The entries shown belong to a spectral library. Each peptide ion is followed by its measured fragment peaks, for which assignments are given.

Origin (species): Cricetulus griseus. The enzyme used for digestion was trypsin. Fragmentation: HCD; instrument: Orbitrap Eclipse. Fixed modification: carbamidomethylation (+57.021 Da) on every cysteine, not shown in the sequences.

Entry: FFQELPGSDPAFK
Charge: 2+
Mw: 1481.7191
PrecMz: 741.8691
peaks:
- [1172.073, 115]
- [1171.562, 49]
- [1105.643, 70]
- [1063.037, 213]
- [1060.534, 100, "y10"]
- [1024.547, 55]
- [1010.021, 71]
- [995.577, 129]
- [958.998, 60]
- [949.554, 158]
- [948.551, 78]
- [931.488, 177, "y9"]
- [904.491, 177]
- [874.445, 129]
- [873.944, 84]
- [861.487, 61]
- [852.099, 79]
- [851.763, 90]
- [818.404, 1000, "y8"]
- [816.932, 52]
- [785.884, 56]
- [761.361, 103]
- [748.402, 64]
- [721.351, 70, "y7"]
- [709.027, 67]
- [688.399, 57]
- [672.299, 56]
- [637.333, 51]
- [585.793, 59, "y11-H2O^2"]
- [575.316, 55]
- [552.246, 169, "b4"]
- [518.261, 44, "int FQEL"]
- [462.271, 378, "y4"]
- [423.203, 109, "b3"]
- [415.037, 44]
- [413.167, 63]
- [409.706, 62, "y8^2"]
- [405.177, 60, "int FQE"]
- [371.193, 82, "int QEL"]
- [359.029, 100]
- [357.141, 75, "int PGSD"]
- [342.130, 88]
- [299.062, 177]
- [295.144, 72, "b2"]
- [294.181, 55, "y2"]
- [276.134, 68]
- [267.149, 152, "a2"]
- [260.197, 45]
- [258.108, 141]
- [227.103, 55]
- [213.160, 50]
- [211.144, 45]
- [205.097, 66]
- [185.165, 45]
- [183.149, 68]
- [181.628, 59]
- [177.102, 126]
- [175.119, 62]
- [169.097, 71]
- [167.055, 43]
- [147.113, 88, "y1"]
- [141.102, 57]
- [136.076, 94]
- [129.102, 136, "y1-H2O"]
Reliability: 99%

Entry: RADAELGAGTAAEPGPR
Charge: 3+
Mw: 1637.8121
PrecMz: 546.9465
peaks:
- [1013.502, 46, "b11"]
- [994.478, 47]
- [983.491, 65, "y11"]
- [965.480, 108, "y11-H2O"]
- [961.460, 56]
- [942.465, 85, "b10"]
- [924.454, 130, "b10-H2O"]
- [908.458, 63, "y10-H2O"]
- [879.351, 55]
- [878.510, 67]
- [865.445, 175]
- [855.432, 256, "y9"]
- [841.417, 258, "b9"]
- [837.422, 181, "y9-H2O"]
- [798.411, 140, "y8"]
- [784.396, 336, "b8"]
- [768.400, 105]
- [766.391, 61, "b8-H2O"]
- [756.400, 100, "a8"]
- [713.358, 670, "b7"]
- [712.837, 47]
- [697.363, 463, "y7"]
- [695.347, 74, "b7-H2O"]
- [663.303, 71]
- [656.337, 249, "b6"]
- [628.342, 52, "a6"]
- [626.326, 702, "y6"]
- [603.329, 52]
- [555.289, 252, "y5"]
- [543.253, 571, "b5"]
- [540.942, 288, "parent-H2O^3"]
- [534.939, 99]
- [533.768, 91, "b12-H2O^2"]
- [498.249, 193, "b11-H2O^2"]
- [489.749, 169]
- [489.247, 81]
- [484.252, 257]
- [483.244, 65, "y11-H2O^2"]
- [474.262, 46]
- [471.736, 77, "b10^2"]
- [462.731, 227, "b10-H2O^2"]
- [448.733, 81]
- [426.246, 1000, "y4"]
- [421.212, 56, "b9^2"]
- [419.215, 155, "y9-H2O^2"]
- [414.210, 74, "b4"]
- [409.220, 82, "y4-NH3"]
- [392.701, 119, "b8^2"]
- [373.208, 56]
- [357.183, 192, "b7^2"]
- [329.194, 50, "y3"]
- [328.672, 97, "b6^2"]
- [269.124, 57]
- [229.118, 51]
- [215.139, 61]
- [213.627, 99, "y4^2"]
- [212.103, 108]
- [201.123, 75]
- [187.144, 71]
- [181.624, 50]
- [175.119, 81, "y1"]
- [173.092, 59, "int TA"]
- [147.113, 67]
- [136.076, 63]
Reliability: 99%

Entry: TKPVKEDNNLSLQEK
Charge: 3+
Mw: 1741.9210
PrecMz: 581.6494
peaks:
- [1317.665, 67, "y11"]
- [1189.571, 92, "y10"]
- [1060.525, 58, "y9"]
- [945.500, 40, "y8"]
- [929.391, 51]
- [853.346, 75]
- [823.873, 89]
- [795.822, 180]
- [784.020, 48]
- [767.312, 40]
- [766.361, 53]
- [757.397, 1000, "y13^2"]
- [749.392, 156, "y13-NH3^2 M+1"]
- [748.886, 147, "y13-NH3^2"]
- [748.392, 47, "y13-H2O^2"]
- [740.873, 105]
- [740.371, 90]
- [739.874, 68]
- [738.802, 39]
- [734.800, 38]
- [717.416, 52, "y6"]
- [716.827, 47]
- [713.880, 101]
- [710.291, 87]
- [708.871, 75, "y12^2"]
- [681.306, 44]
- [670.276, 72]
- [662.304, 81]
- [659.337, 214, "y11^2"]
- [634.546, 126]
- [604.331, 156, "y5"]
- [588.742, 56]
- [579.059, 97]
- [578.859, 525]
- [576.306, 57]
- [575.456, 55]
- [575.256, 81]
- [573.278, 72]
- [563.236, 71]
- [530.044, 54]
- [519.242, 55]
- [518.284, 66]
- [517.299, 57, "y4"]
- [516.232, 66]
- [490.883, 56]
- [430.223, 40]
- [404.215, 44, "y3"]
- [387.188, 62, "y3-NH3"]
- [379.209, 46]
- [290.146, 56]
- [276.156, 93, "y2"]
- [272.172, 41]
- [258.145, 84, "y2-H2O"]
- [240.135, 58]
- [235.145, 45]
- [230.150, 196, "b2"]
- [212.140, 90, "b2-H2O"]
- [195.113, 39]
- [187.144, 55]
- [186.124, 43]
- [175.119, 95]
- [169.134, 84]
- [155.082, 46]
- [147.113, 117, "y1"]
Reliability: 99%

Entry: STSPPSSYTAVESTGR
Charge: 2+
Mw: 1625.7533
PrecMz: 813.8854
peaks:
- [1438.681, 15, "y14"]
- [1351.650, 61, "y13"]
- [1254.597, 218, "y12"]
- [1157.545, 59, "y11"]
- [1070.513, 49, "y10"]
- [983.481, 58, "y9"]
- [820.417, 64, "y8"]
- [719.846, 57, "y14^2"]
- [719.370, 35, "y7"]
- [710.840, 38, "y14-H2O^2"]
- [676.330, 1000, "y13^2"]
- [676.279, 18]
- [667.324, 41, "y13-H2O^2"]
- [648.333, 31, "y6"]
- [627.803, 67, "y12^2"]
- [549.264, 35, "y5"]
- [420.221, 29, "y4"]
- [369.178, 13, "int SPPS"]
- [355.162, 10, "b4-H2O"]
- [282.145, 16, "int SPP"]
- [264.135, 13, "int SPP-H2O"]
- [258.109, 39, "b3-H2O"]
- [240.098, 12]
- [185.092, 35, "int SP"]
- [171.077, 22, "b2-H2O"]
- [157.097, 33, "int SP-CO"]
Reliability: 99%

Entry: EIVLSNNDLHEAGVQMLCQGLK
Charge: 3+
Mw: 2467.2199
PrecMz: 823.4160
peaks:
- [1470.720, 139, "y13"]
- [1333.662, 184, "y12"]
- [1258.617, 54]
- [1204.620, 264, "y11"]
- [1150.549, 75]
- [1133.582, 251, "y10"]
- [1113.556, 498, "y20^2"]
- [1105.047, 74, "y20-NH3^2"]
- [1099.504, 124]
- [1076.561, 64, "y9"]
- [1069.542, 57]
- [1064.021, 691, "y19^2"]
- [1055.513, 135, "y19-NH3^2"]
- [1037.467, 56]
- [1028.565, 66]
- [1007.479, 1000, "y18^2"]
- [998.969, 188, "y18-NH3^2"]
- [998.476, 73, "y18-H2O^2"]
- [995.537, 89]
- [994.533, 86]
- [977.492, 219, "y8"]
- [971.445, 101]
- [963.964, 220, "y17^2"]
- [960.468, 75, "y8-NH3"]
- [956.474, 56]
- [923.426, 56]
- [906.942, 105, "y16^2"]
- [886.465, 71]
- [881.377, 77]
- [870.494, 139]
- [849.433, 226, "y7"]
- [840.405, 74]
- [814.375, 57]
- [810.339, 71]
- [792.908, 70, "y14^2 M+1"]
- [792.406, 60, "y14^2"]
- [791.855, 72]
- [776.425, 70]
- [776.175, 54]
- [757.411, 219]
- [735.865, 132, "y13^2"]
- [718.393, 180, "y6"]
- [681.298, 70]
- [658.343, 236]
- [605.309, 206, "y5"]
- [550.256, 55]
- [486.293, 236]
- [445.278, 68, "y4"]
- [437.277, 52, "b4-H2O"]
- [431.153, 53, "int SNND"]
- [342.203, 291, "b3"]
- [325.190, 65]
- [324.193, 250, "b3-H2O"]
- [317.219, 92, "y3"]
- [316.187, 52]
- [296.197, 76]
- [243.134, 626, "b2"]
- [226.119, 105]
- [225.124, 93, "b2-H2O"]
- [215.139, 854, "a2"]
- [213.160, 85, "int IV"]
- [197.129, 146]
- [185.165, 133, "int IV-CO"]
- [175.119, 57]
Reliability: 99%

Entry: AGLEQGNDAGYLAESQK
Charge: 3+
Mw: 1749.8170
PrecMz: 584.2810
peaks:
- [1076.468, 147, "b11"]
- [1059.448, 73, "b11-NH3"]
- [1058.458, 58, "b11-H2O"]
- [1048.474, 24, "a11"]
- [1041.434, 20]
- [983.470, 20]
- [966.492, 40, "y9"]
- [913.404, 268, "b10"]
- [896.379, 104, "b10-NH3"]
- [895.455, 375, "y8"]
- [885.408, 22, "a10"]
- [878.368, 33]
- [856.383, 29, "b9"]
- [839.358, 23, "b9-NH3"]
- [838.434, 138, "y7"]
- [785.345, 279, "b8"]
- [768.322, 62, "b8-NH3"]
- [767.335, 47, "b8-H2O"]
- [750.310, 20]
- [675.370, 676, "y6"]
- [670.318, 25, "b7"]
- [658.347, 23, "y6-NH3"]
- [657.360, 22, "y6-H2O"]
- [654.250, 23]
- [637.224, 21]
- [597.229, 23]
- [562.285, 1000, "y5"]
- [556.276, 20, "b6"]
- [545.261, 26, "y5-NH3"]
- [544.275, 36, "y5-H2O"]
- [544.203, 23]
- [526.192, 61]
- [509.165, 29]
- [499.253, 74, "b5"]
- [491.248, 274, "y4"]
- [473.237, 73, "y4-H2O"]
- [469.170, 24]
- [428.695, 20]
- [419.720, 21, "y7^2"]
- [415.159, 87, "int QGND"]
- [398.132, 51]
- [393.177, 53]
- [371.194, 84, "b4"]
- [362.205, 243, "y3"]
- [343.199, 26, "a4"]
- [338.188, 70, "y6^2"]
- [334.177, 27, "int GYL"]
- [287.100, 38, "int GND"]
- [277.156, 28, "int YL"]
- [275.172, 42, "y2"]
- [258.146, 49, "y2-NH3"]
- [258.109, 27, "int EQ"]
- [257.162, 28, "y2-H2O"]
- [249.160, 59, "int YL-CO"]
- [243.135, 27, "int LE"]
- [242.151, 73, "b3"]
- [240.099, 26, "int EQ-H2O"]
- [221.093, 35, "int GY"]
- [216.098, 34, "int SQ"]
- [201.087, 46, "int AE"]
- [193.098, 84, "int GY-CO"]
- [185.129, 55, "int LA"]
- [157.134, 42, "int LA-CO"]
- [147.113, 47, "y1"]
Reliability: 99%